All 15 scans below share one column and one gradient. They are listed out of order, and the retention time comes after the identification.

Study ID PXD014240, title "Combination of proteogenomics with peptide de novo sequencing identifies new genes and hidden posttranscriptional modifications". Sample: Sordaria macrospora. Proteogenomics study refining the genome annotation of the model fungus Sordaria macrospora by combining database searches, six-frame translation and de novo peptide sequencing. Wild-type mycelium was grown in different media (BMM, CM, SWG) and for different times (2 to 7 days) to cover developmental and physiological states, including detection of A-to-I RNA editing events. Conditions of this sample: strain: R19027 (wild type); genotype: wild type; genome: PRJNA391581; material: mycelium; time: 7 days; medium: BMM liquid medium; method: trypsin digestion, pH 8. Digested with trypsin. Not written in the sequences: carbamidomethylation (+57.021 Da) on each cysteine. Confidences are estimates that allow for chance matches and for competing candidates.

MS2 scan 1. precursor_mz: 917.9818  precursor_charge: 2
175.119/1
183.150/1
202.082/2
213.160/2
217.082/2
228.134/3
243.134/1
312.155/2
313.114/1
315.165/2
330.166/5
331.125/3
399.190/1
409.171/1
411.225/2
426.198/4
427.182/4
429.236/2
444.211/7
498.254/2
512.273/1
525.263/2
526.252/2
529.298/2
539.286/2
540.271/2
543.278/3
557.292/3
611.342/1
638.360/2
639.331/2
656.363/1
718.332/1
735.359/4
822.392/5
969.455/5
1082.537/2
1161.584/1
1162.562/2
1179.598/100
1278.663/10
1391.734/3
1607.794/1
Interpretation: LNSELVPIFSPYNWR 99%
Labelled peaks: 175.12 y1 | 735.36 y5 | 822.39 y6 | 969.46 y7 | 1082.54 y8 | 1179.60 y9 | 1278.66 y10 | 1391.73 y11 | 1607.79 y13 | 228.13 b2 | 315.17 b3 | 444.21 b4 | 557.29 b5 | 656.36 b6 | 718.33 y5-17 | 1161.58 y9-18 | 1162.56 y9-17 | 426.20 b4-18 | 427.18 b4-17 | 539.29 b5-18 | 540.27 b5-17 | 638.36 b6-18 | 639.33 b6-17 | 529.30 a5 | 202.08 int. NS | 213.16 int. LV | 217.08 int. SE | 243.13 int. EL | 312.16 int. SEL-18 | 313.11 int. NSE-18 | 330.17 int. SEL | 331.13 int. NSE | 429.24 int. SELV
Recorded at 88.6 min

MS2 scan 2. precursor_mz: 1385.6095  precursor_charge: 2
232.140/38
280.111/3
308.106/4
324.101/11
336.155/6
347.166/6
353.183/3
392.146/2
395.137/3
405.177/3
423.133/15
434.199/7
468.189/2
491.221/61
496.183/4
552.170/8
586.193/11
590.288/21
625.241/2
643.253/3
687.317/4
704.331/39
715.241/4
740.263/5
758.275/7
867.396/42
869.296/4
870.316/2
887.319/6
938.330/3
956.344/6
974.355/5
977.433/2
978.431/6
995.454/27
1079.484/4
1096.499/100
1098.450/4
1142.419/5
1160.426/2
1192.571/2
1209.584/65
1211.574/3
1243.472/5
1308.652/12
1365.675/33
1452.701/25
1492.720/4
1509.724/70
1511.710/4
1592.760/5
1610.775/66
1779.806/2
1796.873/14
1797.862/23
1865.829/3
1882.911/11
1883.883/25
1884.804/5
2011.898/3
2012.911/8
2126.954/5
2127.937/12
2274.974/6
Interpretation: TAYCFDESWTGSGVITQYNVGSDGR 99%
Labelled peaks: 232.14 y2 | 347.17 y3 | 434.20 y4 | 491.22 y5 | 590.29 y6 | 704.33 y7 | 867.40 y8 | 995.45 y9 | 1096.50 y10 | 1209.58 y11 | 1308.65 y12 | 1365.68 y13 | 1452.70 y14 | 1509.72 y15 | 1610.78 y16 | 1883.88 y18 | 2012.91 y19 | 2127.94 y20 | 336.16 b3 | 496.18 b4 | 643.25 b5 | 758.28 b6 | 887.32 b7 | 974.36 b8 | 1160.43 b9 | 977.43 y9-18 | 978.43 y9-17 | 1592.76 y16-18 | 625.24 b5-18 | 740.26 b6-18 | 956.34 b8-18 | 1142.42 b9-18 | 1243.47 b10-18 | 468.19 a4 | 280.11 int. CF-28 | 308.11 int. CF | 324.10 int. YC | 392.15 int. FDE | 395.14 int. AYC | 423.13 int. CFD | 552.17 int. CFDE | 586.19 int. YCFD
Recorded at 73.1 min

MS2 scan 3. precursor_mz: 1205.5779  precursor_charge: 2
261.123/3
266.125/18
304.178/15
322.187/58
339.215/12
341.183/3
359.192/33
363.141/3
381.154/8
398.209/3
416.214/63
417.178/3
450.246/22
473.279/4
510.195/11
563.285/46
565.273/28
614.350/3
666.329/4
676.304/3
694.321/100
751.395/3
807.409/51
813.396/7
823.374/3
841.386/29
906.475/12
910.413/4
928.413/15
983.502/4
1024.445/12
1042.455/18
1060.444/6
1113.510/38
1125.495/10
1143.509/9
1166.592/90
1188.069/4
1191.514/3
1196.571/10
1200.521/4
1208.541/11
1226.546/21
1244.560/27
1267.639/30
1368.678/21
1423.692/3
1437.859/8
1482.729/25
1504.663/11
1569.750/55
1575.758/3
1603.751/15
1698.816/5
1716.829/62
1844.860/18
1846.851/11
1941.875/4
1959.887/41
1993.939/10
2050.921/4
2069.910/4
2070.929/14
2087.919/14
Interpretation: ALHQDEFSNTTPYVIMFGPDK 99%
Labelled peaks: 359.19 y3 | 416.21 y4 | 563.29 y5 | 807.41 y7 | 906.48 y8 | 1166.59 y10 | 1267.64 y11 | 1368.68 y12 | 1482.73 y13 | 1569.75 y14 | 1113.51 y19^2 | 322.19 b3 | 450.25 b4 | 565.27 b5 | 694.32 b6 | 841.39 b7 | 928.41 b8 | 1042.46 b9 | 1143.51 b10 | 1244.56 b11 | 1504.66 b13 | 1603.75 b14 | 1716.83 b15 | 341.18 y3-18 | 398.21 y4-18 | 2070.93 y18-18 | 304.18 b3-18 | 676.30 b6-18 | 823.37 b7-18 | 910.41 b8-18 | 1024.45 b9-18 | 1125.50 b10-18 | 1226.55 b11-18 | 1698.82 b15-18 | 1196.57 parent-18^2 | 261.12 int. PY | 266.13 int. HQ | 381.15 int. HQD | 417.18 int. FGPD | 473.28 int. PYVI | 510.20 int. HQDE
Recorded at 69.7 min

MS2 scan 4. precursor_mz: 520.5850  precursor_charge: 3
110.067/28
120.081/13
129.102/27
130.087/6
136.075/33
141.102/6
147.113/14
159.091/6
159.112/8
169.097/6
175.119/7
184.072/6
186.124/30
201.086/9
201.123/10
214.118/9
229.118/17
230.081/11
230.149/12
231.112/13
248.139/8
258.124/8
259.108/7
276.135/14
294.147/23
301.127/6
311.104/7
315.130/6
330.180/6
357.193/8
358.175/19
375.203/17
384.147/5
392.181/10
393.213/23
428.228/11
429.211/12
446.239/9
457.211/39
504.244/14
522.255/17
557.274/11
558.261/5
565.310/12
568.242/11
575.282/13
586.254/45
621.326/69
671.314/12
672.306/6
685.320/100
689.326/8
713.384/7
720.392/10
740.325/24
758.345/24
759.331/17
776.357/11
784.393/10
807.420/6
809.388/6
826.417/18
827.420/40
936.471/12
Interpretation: QFVAENSVVEYM[Oxidation]K 99%
Labelled peaks: 147.11 y1 | 294.15 y2 | 457.21 y3 | 586.25 y4 | 685.32 y5 | 784.39 y6 | 276.14 b2 | 375.20 b3 | 446.24 b4 | 575.28 b5 | 689.33 b6 | 776.36 b7 | 129.10 y1-18 | 130.09 y1-17 | 230.15 y2-64 | 393.21 y3-64 | 522.26 y4-64 | 568.24 y4-18 | 621.33 y5-64 | 720.39 y6-64 | 807.42 y7-64 | 258.12 b2-18 | 259.11 b2-17 | 357.19 b3-18 | 358.18 b3-17 | 428.23 b4-18 | 429.21 b4-17 | 557.27 b5-18 | 558.26 b5-17 | 671.31 b6-18 | 758.35 b7-18 | 759.33 b7-17 | 248.14 a2 | 201.09 int. AE | 201.12 int. VE-28 | 229.12 int. VE | 311.10 int. YM[Oxidation] | 315.13 int. AEN | 392.18 int. VEY | 120.08 F immonium | 136.08 Y immonium
Recorded at 40.7 min

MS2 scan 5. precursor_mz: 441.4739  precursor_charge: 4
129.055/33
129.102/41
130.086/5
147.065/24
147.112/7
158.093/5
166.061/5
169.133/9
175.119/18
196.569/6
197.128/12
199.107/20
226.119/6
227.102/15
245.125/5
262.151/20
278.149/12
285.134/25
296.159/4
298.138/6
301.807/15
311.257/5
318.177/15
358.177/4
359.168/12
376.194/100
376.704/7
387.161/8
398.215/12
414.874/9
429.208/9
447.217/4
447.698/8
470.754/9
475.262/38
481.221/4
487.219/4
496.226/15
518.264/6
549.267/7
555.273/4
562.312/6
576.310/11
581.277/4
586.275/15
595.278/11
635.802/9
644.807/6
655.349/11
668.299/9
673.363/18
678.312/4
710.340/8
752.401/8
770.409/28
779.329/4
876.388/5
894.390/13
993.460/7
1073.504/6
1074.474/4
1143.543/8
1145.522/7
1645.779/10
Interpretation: VPEAEKDHSPPTVNSR 99%
Labelled peaks: 175.12 y1 | 262.15 y2 | 376.19 y3 | 475.26 y4 | 576.31 y5 | 673.36 y6 | 770.41 y7 | 555.27 y10^2 | 197.13 b2 | 993.46 b9 | 644.81 b12^2 | 158.09 y1-17 | 245.13 y2-17 | 359.17 y3-17 | 655.35 y6-18 | 752.40 y7-18 | 376.70 y7-18^2 | 1645.78 y15-18 | 635.80 b12-18^2 | 169.13 a2 | 199.11 int. PT | 227.10 int. PE | 278.15 int. PPT-18 | 296.16 int. PPT | 298.14 int. PEA
Recorded at 9.6 min

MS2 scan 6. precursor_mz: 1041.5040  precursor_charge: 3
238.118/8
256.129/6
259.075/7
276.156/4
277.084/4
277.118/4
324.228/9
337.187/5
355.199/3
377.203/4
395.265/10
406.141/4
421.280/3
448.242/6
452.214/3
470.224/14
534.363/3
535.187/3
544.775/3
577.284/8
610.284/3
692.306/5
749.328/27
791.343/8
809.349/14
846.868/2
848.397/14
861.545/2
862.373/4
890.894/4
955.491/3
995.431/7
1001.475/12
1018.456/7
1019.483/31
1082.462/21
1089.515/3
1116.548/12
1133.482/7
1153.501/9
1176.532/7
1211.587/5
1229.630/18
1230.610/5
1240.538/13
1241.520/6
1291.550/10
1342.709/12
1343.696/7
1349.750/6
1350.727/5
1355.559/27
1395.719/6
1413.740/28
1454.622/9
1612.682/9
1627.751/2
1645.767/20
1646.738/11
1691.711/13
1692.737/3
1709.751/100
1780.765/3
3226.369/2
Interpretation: EM[Oxidation]FEKQPLPIIAPGTVDSASM[Oxidation]VGDEATEK 99%
Labelled peaks: 276.16 y2 | 377.20 y3 | 448.24 y4 | 577.28 y5 | 692.31 y6 | 749.33 y7 | 848.40 y8 | 995.43 y9 | 1082.46 y10 | 1153.50 y11 | 1240.54 y12 | 1355.56 y13 | 1454.62 y14 | 1612.68 y16 | 1709.75 y17 | 1780.77 y18 | 890.89 y18^2 | 277.08 b2 | 809.35 b6 | 1019.48 b8 | 1116.55 b9 | 1229.63 b10 | 1342.71 b11 | 1413.74 b12 | 1176.53 y12-64 | 1692.74 y17-17 | 846.87 y17-17^2 | 259.08 b2-18 | 406.14 b3-18 | 535.19 b4-18 | 791.34 b6-18 | 955.49 b8-64 | 1001.48 b8-18 | 1349.75 b12-64 | 1395.72 b12-18 | 238.12 int. PGT-18 | 256.13 int. PGT | 277.12 int. FE | 324.23 int. LPI | 355.20 int. PGTV | 395.27 int. PIIA | 421.28 int. PLPI | 470.22 int. PGTVD | 534.36 int. PLPII
Recorded at 63.7 min

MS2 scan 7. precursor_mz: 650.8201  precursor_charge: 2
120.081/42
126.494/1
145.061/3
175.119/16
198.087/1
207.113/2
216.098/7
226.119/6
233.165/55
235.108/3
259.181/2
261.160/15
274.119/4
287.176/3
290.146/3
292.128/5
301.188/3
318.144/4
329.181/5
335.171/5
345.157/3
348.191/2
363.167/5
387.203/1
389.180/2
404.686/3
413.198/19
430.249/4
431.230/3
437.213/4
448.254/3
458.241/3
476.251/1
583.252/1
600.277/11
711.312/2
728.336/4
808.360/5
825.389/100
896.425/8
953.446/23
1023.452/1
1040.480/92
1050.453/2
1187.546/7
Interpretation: LFSGAPQYFDR 99%
Labelled peaks: 175.12 y1 | 290.15 y2 | 437.21 y3 | 600.28 y4 | 728.34 y5 | 825.39 y6 | 413.20 y6^2 | 896.43 y7 | 953.45 y8 | 1040.48 y9 | 1187.55 y10 | 261.16 b2 | 348.19 b3 | 476.25 b5 | 583.25 y4-17 | 711.31 y5-17 | 808.36 y6-17 | 404.69 y6-17^2 | 1023.45 y9-17 | 387.20 b4-18 | 458.24 b5-18 | 233.17 a2 | 448.25 a5 | 145.06 int. SG | 198.09 int. SGA-18 | 207.11 int. FS-28 | 216.10 int. SGA | 226.12 int. PQ | 235.11 int. FS | 292.13 int. QY | 363.17 int. FSGA | 389.18 int. PQY | 120.08 F immonium
Recorded at 50.1 min

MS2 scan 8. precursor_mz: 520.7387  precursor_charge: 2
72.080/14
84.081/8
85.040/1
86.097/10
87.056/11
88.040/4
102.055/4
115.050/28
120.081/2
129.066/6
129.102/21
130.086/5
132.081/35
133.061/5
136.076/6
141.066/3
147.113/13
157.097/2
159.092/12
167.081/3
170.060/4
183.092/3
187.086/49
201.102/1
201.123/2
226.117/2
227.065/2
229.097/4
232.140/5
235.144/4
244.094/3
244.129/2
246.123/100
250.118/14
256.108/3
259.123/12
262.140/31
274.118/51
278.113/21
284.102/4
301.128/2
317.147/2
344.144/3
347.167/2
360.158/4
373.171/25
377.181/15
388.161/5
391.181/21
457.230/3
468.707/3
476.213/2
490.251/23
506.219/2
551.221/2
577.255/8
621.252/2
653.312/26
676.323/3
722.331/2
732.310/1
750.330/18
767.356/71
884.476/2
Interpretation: SWNYVEDK 99%
Labelled peaks: 147.11 y1 | 262.14 y2 | 391.18 y3 | 490.25 y4 | 653.31 y5 | 767.36 y6 | 274.12 b2 | 388.16 b3 | 551.22 b4 | 129.10 y1-18 | 130.09 y1-17 | 244.13 y2-18 | 373.17 y3-18 | 750.33 y6-17 | 468.71 y7-17^2 | 256.11 b2-18 | 246.12 a2 | 250.12 int. NY-28 | 278.11 int. NY | 301.13 int. WN | 344.14 int. VED | 377.18 int. NYV | 72.08 V immonium | 84.08 K-17 immonium | 87.06 N immonium | 88.04 D immonium | 102.06 E immonium | 136.08 Y immonium | 159.09 W immonium
Recorded at 25.1 min

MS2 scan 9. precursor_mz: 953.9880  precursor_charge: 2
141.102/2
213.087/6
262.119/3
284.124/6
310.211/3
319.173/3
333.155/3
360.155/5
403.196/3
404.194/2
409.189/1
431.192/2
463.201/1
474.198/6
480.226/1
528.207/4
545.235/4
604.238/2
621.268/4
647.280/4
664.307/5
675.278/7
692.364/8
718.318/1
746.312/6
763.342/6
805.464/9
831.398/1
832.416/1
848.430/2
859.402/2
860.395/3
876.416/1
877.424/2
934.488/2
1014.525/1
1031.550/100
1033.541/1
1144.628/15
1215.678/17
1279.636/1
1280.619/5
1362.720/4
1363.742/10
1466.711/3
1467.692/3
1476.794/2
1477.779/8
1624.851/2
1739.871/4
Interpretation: APDFNFAIPELPYISGR 99%
Labelled peaks: 319.17 y3 | 692.36 y6 | 805.46 y7 | 934.49 y8 | 1031.55 y9 | 1144.63 y10 | 1215.68 y11 | 1362.72 y12 | 1476.79 y13 | 284.12 b3 | 431.19 b4 | 545.24 b5 | 763.34 b7 | 876.42 b8 | 1014.53 y9-17 | 528.21 b5-17 | 675.28 b6-17 | 746.31 b7-17 | 859.40 b8-17 | 141.10 a2 | 403.20 a4 | 848.43 a8 | 213.09 int. PD | 262.12 int. FN | 333.16 int. NFA | 360.16 int. PDF | 409.19 int. FNF | 474.20 int. PDFN | 480.23 int. FNFA | 621.27 int. PDFNF
Recorded at 97.8 min

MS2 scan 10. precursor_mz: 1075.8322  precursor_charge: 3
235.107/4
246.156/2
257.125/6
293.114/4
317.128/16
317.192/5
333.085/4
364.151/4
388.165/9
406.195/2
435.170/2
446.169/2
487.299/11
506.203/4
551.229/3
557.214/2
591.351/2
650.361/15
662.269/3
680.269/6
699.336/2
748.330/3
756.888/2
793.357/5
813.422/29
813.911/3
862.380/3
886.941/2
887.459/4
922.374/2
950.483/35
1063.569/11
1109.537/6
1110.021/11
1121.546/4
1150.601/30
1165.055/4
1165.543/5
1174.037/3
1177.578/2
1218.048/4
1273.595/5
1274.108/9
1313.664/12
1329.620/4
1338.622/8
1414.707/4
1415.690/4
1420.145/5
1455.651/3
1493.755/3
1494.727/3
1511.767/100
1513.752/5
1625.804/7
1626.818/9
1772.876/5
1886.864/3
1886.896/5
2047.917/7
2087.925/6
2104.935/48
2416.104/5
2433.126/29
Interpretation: MGQAYELSQLGCDFNPTYSLHYYGLAAR 99%
Labelled peaks: 246.16 y2 | 317.19 y3 | 487.30 y5 | 650.36 y6 | 813.42 y7 | 950.48 y8 | 1063.57 y9 | 1150.60 y10 | 1313.66 y11 | 1414.71 y12 | 1511.77 y13 | 1625.80 y14 | 1772.88 y15 | 886.94 y15^2 | 2047.92 y17 | 2104.94 y18 | 2433.13 y21 | 1273.60 y22^2 | 317.13 b3 | 388.17 b4 | 551.23 b5 | 680.27 b6 | 793.36 b7 | 699.34 y12-17^2 | 1493.76 y13-18 | 1494.73 y13-17 | 2087.93 y18-17 | 2416.10 y21-17 | 1329.62 y23-17^2 | 862.38 b8-18 | 235.11 int. AY | 257.13 int. GQA | 293.11 int. YE | 333.09 int. GCD | 364.15 int. AYE | 406.20 int. YEL | 446.17 int. LGCD | 1274.11 y22^2 iso1 | 1626.82 y14 iso1
Recorded at 82.1 min

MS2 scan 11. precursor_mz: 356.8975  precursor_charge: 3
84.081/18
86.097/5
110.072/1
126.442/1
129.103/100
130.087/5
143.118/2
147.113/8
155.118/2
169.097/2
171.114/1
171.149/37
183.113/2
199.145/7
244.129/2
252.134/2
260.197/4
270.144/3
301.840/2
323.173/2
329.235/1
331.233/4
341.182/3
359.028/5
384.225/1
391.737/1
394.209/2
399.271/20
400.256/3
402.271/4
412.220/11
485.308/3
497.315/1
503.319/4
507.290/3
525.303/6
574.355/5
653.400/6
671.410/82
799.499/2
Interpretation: VVAKPATAALK 99%
Labelled peaks: 147.11 y1 | 260.20 y2 | 331.23 y3 | 402.27 y4 | 503.32 y5 | 574.36 y6 | 671.41 y7 | 799.50 y8 | 400.26 y8^2 | 485.31 y10^2 | 199.15 b2 | 129.10 y1-18 | 130.09 y1-17 | 653.40 y7-18 | 171.15 a2 | 143.12 int. VA-28 | 169.10 int. PA | 171.11 int. VA | 244.13 int. ATA | 252.13 int. PAT-18 | 270.14 int. PAT | 341.18 int. PATA | 412.22 int. PATAA | 525.30 int. PATAAL | 84.08 K-17 immonium | 86.10 L/I immonium
Recorded at 9.9 min

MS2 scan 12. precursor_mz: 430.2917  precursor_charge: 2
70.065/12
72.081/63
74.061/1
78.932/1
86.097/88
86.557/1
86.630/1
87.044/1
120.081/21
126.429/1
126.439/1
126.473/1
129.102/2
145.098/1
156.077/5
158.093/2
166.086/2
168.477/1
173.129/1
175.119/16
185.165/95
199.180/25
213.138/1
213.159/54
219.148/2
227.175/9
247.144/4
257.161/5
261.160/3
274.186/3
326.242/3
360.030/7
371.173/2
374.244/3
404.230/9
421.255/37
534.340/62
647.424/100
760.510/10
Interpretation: VLIIFVR 99%
Labelled peaks: 175.12 y1 | 274.19 y2 | 421.26 y3 | 534.34 y4 | 647.42 y5 | 760.51 y6 | 213.16 b2 | 326.24 b3 | 158.09 y1-17 | 257.16 y2-17 | 404.23 y3-17 | 185.17 a2 | 199.18 int. LI-28 | 219.15 int. FV-28 | 227.18 int. LI | 247.14 int. FV | 261.16 int. IF | 374.24 int. IIF | 72.08 V immonium | 86.10 L/I immonium | 120.08 F immonium
Recorded at 64.1 min

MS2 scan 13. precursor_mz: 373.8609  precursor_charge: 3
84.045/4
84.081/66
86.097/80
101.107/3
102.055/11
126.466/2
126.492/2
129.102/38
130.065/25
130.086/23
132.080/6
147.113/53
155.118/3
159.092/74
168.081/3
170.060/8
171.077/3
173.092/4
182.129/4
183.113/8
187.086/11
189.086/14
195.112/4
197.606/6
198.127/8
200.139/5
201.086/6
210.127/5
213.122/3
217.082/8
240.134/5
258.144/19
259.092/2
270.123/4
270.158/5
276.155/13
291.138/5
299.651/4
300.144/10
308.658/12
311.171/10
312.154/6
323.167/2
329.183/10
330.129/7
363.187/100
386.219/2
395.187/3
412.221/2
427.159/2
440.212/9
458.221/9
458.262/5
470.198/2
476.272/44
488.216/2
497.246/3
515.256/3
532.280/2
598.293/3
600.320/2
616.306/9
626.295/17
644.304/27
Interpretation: KAEEWLSEK 99%
Labelled peaks: 147.11 y1 | 276.16 y2 | 363.19 y3 | 476.27 y4 | 200.14 b2 | 329.18 b3 | 458.22 b4 | 644.30 b5 | 129.10 y1-18 | 130.09 y1-17 | 258.14 y2-18 | 173.09 y3-18^2 | 458.26 y4-18 | 323.17 y5-17^2 | 182.13 b2-18 | 183.11 b2-17 | 311.17 b3-18 | 312.15 b3-17 | 440.21 b4-18 | 626.30 b5-18 | 101.11 a1 | 616.31 a5 | 189.09 int. SE-28 | 201.09 int. AE | 217.08 int. SE | 259.09 int. EE | 330.13 int. AEE | 84.05 E-18 immonium | 84.08 K-17 immonium | 86.10 L/I immonium | 102.06 E immonium | 159.09 W immonium
Recorded at 13.6 min

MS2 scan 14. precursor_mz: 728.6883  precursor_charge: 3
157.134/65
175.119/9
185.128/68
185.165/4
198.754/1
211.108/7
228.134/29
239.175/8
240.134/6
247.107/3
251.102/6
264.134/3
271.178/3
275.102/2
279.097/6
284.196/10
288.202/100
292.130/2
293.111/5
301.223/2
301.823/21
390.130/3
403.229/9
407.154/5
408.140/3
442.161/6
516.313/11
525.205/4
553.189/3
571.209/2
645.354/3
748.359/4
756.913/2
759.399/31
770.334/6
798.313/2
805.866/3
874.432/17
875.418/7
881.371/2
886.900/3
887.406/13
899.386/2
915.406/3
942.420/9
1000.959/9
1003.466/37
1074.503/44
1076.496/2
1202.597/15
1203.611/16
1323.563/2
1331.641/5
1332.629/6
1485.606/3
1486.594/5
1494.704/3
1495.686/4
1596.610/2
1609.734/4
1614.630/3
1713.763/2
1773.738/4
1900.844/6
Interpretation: ALVQYDYEKAEDNEIDLR 99%
Labelled peaks: 175.12 y1 | 288.20 y2 | 403.23 y3 | 516.31 y4 | 645.35 y5 | 759.40 y6 | 874.43 y7 | 1003.47 y8 | 1074.50 y9 | 1202.60 y10 | 1331.64 y11 | 1494.70 y12 | 1609.73 y13 | 886.90 y14^2 | 1900.84 y15 | 185.13 b2 | 284.20 b3 | 271.18 y2-17 | 942.42 y15-17^2 | 157.13 a2 | 228.13 int. VQ | 251.10 int. YD-28 | 264.13 int. QY-28 | 275.10 int. YE-18 | 279.10 int. YD | 292.13 int. QY | 293.11 int. YE | 390.13 int. DYE-18 | 407.15 int. QYD | 408.14 int. DYE | 442.16 int. YDY | 1203.61 y10 iso1
Recorded at 50.0 min

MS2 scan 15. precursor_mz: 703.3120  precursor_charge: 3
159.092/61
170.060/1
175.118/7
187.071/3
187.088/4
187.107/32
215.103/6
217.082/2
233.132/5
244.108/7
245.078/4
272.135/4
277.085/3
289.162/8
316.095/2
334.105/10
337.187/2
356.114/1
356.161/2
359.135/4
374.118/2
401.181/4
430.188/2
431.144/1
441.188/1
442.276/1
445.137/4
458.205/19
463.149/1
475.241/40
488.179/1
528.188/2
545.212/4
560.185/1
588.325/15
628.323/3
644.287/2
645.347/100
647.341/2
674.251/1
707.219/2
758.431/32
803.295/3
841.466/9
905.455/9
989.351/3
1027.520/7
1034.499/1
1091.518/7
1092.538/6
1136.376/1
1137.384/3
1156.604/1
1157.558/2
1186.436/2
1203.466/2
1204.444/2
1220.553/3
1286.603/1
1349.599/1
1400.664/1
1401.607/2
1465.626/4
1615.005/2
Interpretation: DVWGWDEEGEM[Oxidation]IGIWNR 99%
Labelled peaks: 175.12 y1 | 289.16 y2 | 475.24 y3 | 588.33 y4 | 645.35 y5 | 758.43 y6 | 905.46 y7 | 1034.50 y8 | 1091.52 y9 | 1220.55 y10 | 1349.60 y11 | 215.10 b2 | 401.18 b3 | 458.21 b4 | 644.29 b5 | 1203.47 b10 | 272.14 y2-17 | 628.32 y5-17 | 841.47 y7-64 | 187.11 a2 | 187.07 int. EG | 217.08 int. DE-28 | 244.11 int. WG | 245.08 int. DE | 277.09 int. EM[Oxidation] | 316.10 int. GEM[Oxidation]-18 | 334.11 int. GEM[Oxidation] | 359.14 int. GWD | 374.12 int. DEE | 430.19 int. WGW | 463.15 int. EGEM[Oxidation] | 488.18 int. GWDE | 545.21 int. WGWD | 159.09 W immonium
Recorded at 90.7 min